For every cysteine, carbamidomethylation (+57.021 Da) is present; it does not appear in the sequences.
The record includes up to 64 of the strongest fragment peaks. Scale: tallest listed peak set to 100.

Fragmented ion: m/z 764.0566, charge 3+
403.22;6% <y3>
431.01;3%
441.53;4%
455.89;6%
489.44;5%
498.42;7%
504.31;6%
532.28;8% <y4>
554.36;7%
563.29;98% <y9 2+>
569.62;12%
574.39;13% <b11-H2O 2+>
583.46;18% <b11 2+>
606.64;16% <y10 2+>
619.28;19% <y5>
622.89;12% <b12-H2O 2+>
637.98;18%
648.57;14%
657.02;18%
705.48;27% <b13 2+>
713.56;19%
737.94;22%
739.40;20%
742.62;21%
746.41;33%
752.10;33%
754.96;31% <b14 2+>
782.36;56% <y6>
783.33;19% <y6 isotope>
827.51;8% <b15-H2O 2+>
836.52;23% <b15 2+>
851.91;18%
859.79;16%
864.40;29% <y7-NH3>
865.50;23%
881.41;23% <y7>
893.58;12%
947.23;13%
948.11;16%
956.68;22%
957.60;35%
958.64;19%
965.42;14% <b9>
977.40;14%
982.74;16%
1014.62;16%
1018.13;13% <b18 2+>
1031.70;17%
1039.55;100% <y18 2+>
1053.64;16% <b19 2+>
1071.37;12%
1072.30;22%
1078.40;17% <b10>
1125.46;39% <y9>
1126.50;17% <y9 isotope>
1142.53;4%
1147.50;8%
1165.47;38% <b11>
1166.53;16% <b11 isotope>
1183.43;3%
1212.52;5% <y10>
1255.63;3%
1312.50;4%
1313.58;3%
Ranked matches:
* IVLAGDHMQLSPFVYSEFAR[+10.0083] (99%)
PTMs: a heavy SILAC label on R20; Molecular formula: C99[13C]6H158N22[15N]4O29S; Calculated mass: 2289.1491 Da; Explained intensity: 56%; From protein: Probable helicase with zinc finger domain (HELZ, P42694); Protein positions: 817-836; Species: Homo sapiens; Neutral mass: 2289.148 Da; Order taken from the database: I1-V2, L3-Q9, P12-F13

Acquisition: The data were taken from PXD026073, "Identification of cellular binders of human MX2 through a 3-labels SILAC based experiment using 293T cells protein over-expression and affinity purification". The sample originates from Homo sapiens. Experimental condition: strain: 293T; material: cell lysate; extract: streptavidin affinity purification. Protease for the digest: trypsin. The instrument was LTQ Orbitrap Velos. Fragment tolerance: 0.5 m/z.